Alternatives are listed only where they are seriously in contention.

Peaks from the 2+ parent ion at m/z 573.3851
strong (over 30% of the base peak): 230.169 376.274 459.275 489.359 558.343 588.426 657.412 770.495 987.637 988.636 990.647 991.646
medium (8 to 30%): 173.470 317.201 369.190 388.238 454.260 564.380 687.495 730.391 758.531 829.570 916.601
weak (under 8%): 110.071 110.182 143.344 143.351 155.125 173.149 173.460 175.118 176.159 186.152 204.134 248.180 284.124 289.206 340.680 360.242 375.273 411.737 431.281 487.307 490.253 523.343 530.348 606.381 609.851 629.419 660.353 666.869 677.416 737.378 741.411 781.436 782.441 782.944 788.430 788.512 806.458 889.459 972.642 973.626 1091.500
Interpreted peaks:
657.412	b5
230.169	intact tag
558.343	b4
376.274	y1
588.426	y3
489.359	y2
459.275	b3
770.495	b6
687.495	y4
758.531	y5
829.570	y6
317.201	b1
388.238	b2
564.380	parent-H2O++
530.348	a4
360.242	a2
289.206	a1
431.281	a3
629.419	a5
Call: [+229.1629]-SAAVVIK[+229.1629], very strong
Modified residues: a TMT 6/10/11-plex tag on the N-terminus and a TMT 6/10/11-plex tag on K7
Monoisotopic mass: 1144.7585 Da
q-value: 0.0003
Source protein: MIF4G domain-containing protein (CTHT_0071550, G0SFP0)
Order not shown by the fragments: none

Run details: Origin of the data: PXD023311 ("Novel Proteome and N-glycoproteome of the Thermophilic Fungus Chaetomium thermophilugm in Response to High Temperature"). Sample organism: Thermochaetoides thermophila. The digesting enzyme was trypsin. Which instrument and fragmentation? Q Exactive Plus and HCD.